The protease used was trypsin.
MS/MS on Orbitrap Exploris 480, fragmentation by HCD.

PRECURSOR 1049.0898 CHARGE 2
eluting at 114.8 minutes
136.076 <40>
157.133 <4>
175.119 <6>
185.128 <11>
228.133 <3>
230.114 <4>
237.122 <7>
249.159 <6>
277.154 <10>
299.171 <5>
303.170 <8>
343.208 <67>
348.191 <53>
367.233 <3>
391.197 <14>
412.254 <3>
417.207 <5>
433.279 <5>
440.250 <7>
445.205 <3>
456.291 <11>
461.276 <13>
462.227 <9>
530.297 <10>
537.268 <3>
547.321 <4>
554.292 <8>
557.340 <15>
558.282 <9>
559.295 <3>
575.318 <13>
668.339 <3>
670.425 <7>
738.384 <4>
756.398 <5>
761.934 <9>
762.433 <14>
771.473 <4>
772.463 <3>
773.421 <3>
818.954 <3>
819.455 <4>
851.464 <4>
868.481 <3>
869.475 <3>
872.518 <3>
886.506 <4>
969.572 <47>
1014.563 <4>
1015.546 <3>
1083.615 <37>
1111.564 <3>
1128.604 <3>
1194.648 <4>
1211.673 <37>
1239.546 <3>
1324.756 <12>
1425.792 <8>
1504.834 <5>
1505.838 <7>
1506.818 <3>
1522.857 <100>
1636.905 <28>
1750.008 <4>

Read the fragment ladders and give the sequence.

Precursor m/z 1049.0898 at 2+ works out to 2096.165 Da neutral mass.

Start at 19.018 (water plus a proton) and follow the y series from the C-terminus:
y1 175.119: +156.101 = R
y3 343.208: +168.089 = perhaps A + P (order unknown)
y4 456.291: +113.083 = L/I
y5 557.340: +101.049 = T
y6 670.425: +113.085 = L/I
y7 771.473: +101.048 = T
y8 872.518: +101.045 = T
y9 969.572: +97.054 = P
y10 1083.615: +114.043 = N
y11 1211.673: +128.058 = Q
y12 1324.756: +113.083 = L/I
y13 1425.792: +101.036 = T
y14 1522.857: +97.065 = P
y15 1636.905: +114.048 = N
From the final y ion to the full peptide (MH+): 460.27 = residues not identified by this step

Here is the b series, read from the N-terminus and starting from a proton (1.007):
b2 185.128: +184.121 = perhaps A + L/I (order unknown)
b3 348.191: +163.063 = Y
b4 461.276: +113.085 = L/I
b5 575.318: +114.042 = N
b7 773.421: +198.103 = perhaps P + T (order unknown)
b8 886.506: +113.085 = L/I
b9 1014.563: +128.057 = Q
b10 1128.604: +114.041 = N

Partial sequence: {184.121}YLNPTLQNPTTLTL{168.089}R. I and L are not distinguished.

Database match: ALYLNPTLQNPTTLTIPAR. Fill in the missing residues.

AL accounts for the 184.121 gap (calc. 184.121).
PA accounts for the 168.089 gap (calc. 168.090).
Whole peptide: calculated 2096.163 Da, measured 2096.165.

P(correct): 99%
Ions assigned:
immonium Y	136.076
a2	157.133
y1	175.119
b2	185.128
internal LN	228.133
internal LY-CO	249.159
internal LY	277.154
y3	343.208
b3	348.191
internal YLN	391.197
a4	433.279
internal PTLQ	440.250
y4	456.291
b4	461.276
a5	547.321
internal PTLQN	554.292
y5	557.340
b5	575.318
y6	670.425
b7-NH3	756.398
y14++	761.934
y14++ isotope	762.433
y7	771.473
b7	773.421
y15++	818.954
y15++ isotope	819.455
b8-NH3	869.475
y8	872.518
b8	886.506
y9	969.572
b9	1014.563
y10	1083.615
b10	1128.604
y11-NH3	1194.648
y11	1211.673
y12	1324.756
y13	1425.792
y14-H2O	1504.834
y14-NH3	1505.838
y14	1522.857
y15	1636.905